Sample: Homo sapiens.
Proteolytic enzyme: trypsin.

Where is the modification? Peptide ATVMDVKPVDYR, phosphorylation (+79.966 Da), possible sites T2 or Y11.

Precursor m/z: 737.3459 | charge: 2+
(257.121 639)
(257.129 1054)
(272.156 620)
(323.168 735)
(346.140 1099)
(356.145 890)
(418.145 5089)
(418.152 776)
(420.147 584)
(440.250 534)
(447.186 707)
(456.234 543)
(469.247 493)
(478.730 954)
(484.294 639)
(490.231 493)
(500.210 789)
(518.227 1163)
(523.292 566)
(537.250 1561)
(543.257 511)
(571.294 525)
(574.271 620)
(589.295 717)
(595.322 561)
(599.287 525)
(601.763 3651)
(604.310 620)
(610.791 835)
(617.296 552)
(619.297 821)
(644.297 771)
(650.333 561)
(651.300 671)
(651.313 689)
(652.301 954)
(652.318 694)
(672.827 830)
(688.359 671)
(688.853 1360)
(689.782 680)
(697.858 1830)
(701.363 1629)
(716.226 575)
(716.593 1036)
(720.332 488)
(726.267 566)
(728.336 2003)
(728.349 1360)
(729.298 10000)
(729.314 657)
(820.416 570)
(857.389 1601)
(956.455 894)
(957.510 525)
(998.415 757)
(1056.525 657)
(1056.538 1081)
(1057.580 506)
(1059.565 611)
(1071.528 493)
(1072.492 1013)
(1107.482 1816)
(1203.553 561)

The site is Y11: ATVMDVKPVDY[Phospho]R. Ion(s) y2+ at 418.145, y9++ at 601.763 and y5+ at 729.298: match for Y11, no match for T2.

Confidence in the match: 99%
Ion assignments:
ion	m/z
y2+	418.145
y5+	729.298
y6+	857.389
y7+	956.455
y7++	478.730
y9++	601.763
y10++	651.300
b3+	272.156
b5+	518.227
b6+	617.296
b10+	1056.538
b5-H2O+	500.210
b6-H2O+	599.287
a5+	490.231
p-H3PO4++	688.359
p-H2O++	728.336
int. VMD	346.140
int. DVKP	440.250
int. TVMD	447.186